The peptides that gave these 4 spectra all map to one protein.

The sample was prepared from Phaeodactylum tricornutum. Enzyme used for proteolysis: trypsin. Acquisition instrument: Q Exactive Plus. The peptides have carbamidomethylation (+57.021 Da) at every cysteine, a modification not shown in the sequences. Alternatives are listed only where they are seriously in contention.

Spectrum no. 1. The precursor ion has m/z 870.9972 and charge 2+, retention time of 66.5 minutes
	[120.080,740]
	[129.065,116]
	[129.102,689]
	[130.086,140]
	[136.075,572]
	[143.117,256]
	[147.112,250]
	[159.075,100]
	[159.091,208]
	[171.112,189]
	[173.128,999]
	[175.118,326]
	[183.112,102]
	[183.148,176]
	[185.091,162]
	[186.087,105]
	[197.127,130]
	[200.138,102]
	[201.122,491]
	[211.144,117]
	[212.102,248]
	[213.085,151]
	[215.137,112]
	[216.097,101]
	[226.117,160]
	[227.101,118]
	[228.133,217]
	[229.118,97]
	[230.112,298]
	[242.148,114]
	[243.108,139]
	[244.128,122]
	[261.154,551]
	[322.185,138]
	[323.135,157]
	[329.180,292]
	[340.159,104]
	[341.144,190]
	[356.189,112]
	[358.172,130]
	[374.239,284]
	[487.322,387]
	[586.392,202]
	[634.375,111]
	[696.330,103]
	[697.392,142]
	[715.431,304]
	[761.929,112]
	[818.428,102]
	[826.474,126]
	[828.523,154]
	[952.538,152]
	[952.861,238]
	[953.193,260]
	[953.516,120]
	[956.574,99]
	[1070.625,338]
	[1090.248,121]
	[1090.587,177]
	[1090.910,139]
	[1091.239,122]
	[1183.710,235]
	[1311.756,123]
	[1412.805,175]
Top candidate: TVQTQLNQIEVLLNK
Match probability: 99%
Ions assigned:
129.102 → y1-H2O
130.086 → y1-NH3
147.112 → y1
173.128 → a2
183.112 → b2-H2O
201.122 → b2
244.128 → y2-NH3
261.154 → y2
329.180 → b3
340.159 → int. QTQ-H2O
356.189 → int. QLN
358.172 → int. QTQ
374.239 → y3
487.322 → y4
586.392 → y5
715.431 → y6
761.929 → y13-H2O++
828.523 → y7
956.574 → y8
1070.625 → y9
1183.710 → y10
1311.756 → y11
1412.805 → y12

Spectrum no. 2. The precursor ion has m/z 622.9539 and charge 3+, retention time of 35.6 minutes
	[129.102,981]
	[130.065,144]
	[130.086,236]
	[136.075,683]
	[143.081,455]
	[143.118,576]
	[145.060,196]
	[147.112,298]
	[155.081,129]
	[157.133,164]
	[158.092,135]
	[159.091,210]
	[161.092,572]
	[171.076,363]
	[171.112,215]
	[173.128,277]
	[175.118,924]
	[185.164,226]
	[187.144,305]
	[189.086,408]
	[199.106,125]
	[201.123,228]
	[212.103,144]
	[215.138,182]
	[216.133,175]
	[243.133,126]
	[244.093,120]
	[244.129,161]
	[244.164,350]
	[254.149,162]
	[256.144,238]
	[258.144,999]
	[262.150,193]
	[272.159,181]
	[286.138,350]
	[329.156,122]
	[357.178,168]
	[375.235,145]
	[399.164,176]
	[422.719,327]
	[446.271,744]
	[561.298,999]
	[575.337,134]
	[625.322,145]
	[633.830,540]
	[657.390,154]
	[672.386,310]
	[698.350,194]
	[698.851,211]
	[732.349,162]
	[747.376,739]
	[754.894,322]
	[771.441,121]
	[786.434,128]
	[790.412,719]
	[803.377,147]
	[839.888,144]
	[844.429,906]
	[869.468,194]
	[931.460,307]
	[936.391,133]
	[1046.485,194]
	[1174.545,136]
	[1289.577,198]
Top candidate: STSSSKDQDSPWDAISR
Match probability: 99%
Ions assigned:
158.092 → y1-NH3
159.091 → W immonium
161.092 → a2
171.076 → b2-H2O
175.118 → y1
189.086 → b2
254.149 → int. AIS-H2O
262.150 → y2
272.159 → int. AIS
375.235 → y3
399.164 → int. PWD
422.719 → y7++
446.271 → y4
561.298 → y5
747.376 → y6
839.888 → y15++
844.429 → y7
931.460 → y8
936.391 → b9
1046.485 → y9
1174.545 → y10
1289.577 → y11

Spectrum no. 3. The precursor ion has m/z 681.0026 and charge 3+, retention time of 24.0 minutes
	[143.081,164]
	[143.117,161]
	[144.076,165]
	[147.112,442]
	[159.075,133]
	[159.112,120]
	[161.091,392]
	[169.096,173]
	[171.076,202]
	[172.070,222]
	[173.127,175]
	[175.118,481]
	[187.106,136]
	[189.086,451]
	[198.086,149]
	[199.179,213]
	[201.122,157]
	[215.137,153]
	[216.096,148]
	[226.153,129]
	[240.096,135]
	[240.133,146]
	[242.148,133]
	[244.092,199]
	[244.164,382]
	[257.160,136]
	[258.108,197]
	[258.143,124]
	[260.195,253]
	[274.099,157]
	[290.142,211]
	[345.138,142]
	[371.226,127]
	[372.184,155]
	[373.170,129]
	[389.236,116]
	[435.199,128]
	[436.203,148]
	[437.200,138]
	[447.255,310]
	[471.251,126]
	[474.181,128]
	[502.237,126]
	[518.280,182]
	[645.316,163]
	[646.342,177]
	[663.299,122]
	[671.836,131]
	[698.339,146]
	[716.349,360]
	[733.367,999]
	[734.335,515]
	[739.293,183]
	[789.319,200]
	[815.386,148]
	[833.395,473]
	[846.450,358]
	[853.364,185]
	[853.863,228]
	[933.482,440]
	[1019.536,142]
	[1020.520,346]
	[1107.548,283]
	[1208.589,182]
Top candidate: TSSSKDGAVTSSSLSQEELK
Match probability: 99%
Ions assigned:
147.112 → y1
161.091 → a2
171.076 → b2-H2O
173.127 → int. VT-CO
189.086 → b2
198.086 → int. SQ-H2O
201.122 → int. VT
216.096 → int. SQ
244.092 → int. DGA
258.108 → b3-H2O
260.195 → y2
345.138 → b4-H2O
371.226 → y3-H2O
372.184 → int. KDGA
389.236 → y3
474.181 → int. SQEE
502.237 → b11-H2O++
518.280 → y4
646.342 → y5
663.299 → b7
698.339 → b15++
716.349 → y6-NH3
733.367 → y6
734.335 → b8
815.386 → b9-H2O
833.395 → b9
846.450 → y7
933.482 → y8
1020.520 → y9
1107.548 → y10
1208.589 → y11

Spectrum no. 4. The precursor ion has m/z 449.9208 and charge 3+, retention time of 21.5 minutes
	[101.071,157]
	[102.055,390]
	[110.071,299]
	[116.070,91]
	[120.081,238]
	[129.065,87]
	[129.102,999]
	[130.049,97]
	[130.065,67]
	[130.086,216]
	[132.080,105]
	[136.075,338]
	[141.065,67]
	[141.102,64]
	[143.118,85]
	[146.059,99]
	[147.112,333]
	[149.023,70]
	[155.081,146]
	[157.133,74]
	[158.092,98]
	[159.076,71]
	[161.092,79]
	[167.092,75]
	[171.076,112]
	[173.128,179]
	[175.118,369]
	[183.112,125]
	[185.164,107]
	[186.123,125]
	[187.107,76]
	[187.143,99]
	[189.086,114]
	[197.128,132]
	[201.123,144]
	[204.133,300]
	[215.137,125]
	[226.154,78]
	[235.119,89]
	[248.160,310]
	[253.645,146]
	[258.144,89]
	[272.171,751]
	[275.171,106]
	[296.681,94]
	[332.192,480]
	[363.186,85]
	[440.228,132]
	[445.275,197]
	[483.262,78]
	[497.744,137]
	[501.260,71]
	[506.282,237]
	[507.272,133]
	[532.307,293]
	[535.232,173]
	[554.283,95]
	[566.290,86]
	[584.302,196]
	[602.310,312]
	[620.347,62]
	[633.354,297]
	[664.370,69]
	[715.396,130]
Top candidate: KPSTSTLTSLGAGK
Match probability: 99%
Ions assigned:
129.102 → y1-H2O
130.086 → y1-NH3
147.112 → y1
186.123 → y2-H2O
187.107 → y2-NH3
204.133 → y2
226.154 → b2
258.144 → y3-NH3
275.171 → y3
332.192 → y4
445.275 → y5
501.260 → b5
532.307 → y6
584.302 → b6-H2O
602.310 → b6
633.354 → y7
715.396 → b7

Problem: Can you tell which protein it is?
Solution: Uncharacterized protein (PHATR_46709, B5Y3J3).

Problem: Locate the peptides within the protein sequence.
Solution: TSSSKDGAVTSSSLSQEELK (186-205), TVQTQLNQIEVLLNK (206-220), STSSSKDQDSPWDAISR (336-352), KPSTSTLTSLGAGK (484-497).

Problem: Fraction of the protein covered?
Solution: Residue count: 66 covered of 948 total (7%).